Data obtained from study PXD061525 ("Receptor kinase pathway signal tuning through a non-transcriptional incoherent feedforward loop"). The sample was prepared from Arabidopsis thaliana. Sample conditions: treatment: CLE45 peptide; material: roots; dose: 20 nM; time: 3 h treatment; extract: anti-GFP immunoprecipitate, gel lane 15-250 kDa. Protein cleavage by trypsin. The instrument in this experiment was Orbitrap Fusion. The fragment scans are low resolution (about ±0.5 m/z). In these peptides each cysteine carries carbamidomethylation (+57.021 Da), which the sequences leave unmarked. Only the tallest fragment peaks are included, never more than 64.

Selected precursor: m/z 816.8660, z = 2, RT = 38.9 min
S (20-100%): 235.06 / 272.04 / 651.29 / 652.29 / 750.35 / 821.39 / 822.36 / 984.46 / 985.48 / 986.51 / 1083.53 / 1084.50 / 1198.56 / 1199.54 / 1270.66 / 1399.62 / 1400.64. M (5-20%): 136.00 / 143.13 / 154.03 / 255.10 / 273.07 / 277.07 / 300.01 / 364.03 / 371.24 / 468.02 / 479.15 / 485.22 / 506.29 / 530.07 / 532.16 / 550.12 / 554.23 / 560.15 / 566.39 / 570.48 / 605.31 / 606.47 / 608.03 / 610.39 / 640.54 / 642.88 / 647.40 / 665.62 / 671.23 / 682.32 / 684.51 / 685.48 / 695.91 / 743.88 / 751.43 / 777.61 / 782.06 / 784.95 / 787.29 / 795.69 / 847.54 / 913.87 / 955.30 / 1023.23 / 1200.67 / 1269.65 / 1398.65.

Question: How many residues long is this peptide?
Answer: A total of 14 residues.

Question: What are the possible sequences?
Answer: SM[Oxidation]EADVYAVSYEPR
Estimated confidence: 99%

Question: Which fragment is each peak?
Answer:
984.46: y8
985.48: y8 isotope
821.39: y7
651.29: y5
272.04: y2
1083.53: y9
235.06: b2
1198.56: y10
750.35: y6
652.29: y5 isotope
822.36: y7 isotope
550.12: b5
1269.65: y11
1398.65: y12
255.10: y2-NH3
364.03: b3
136.00: imm(Y)
751.43: y6 isotope
532.16: b5-H2O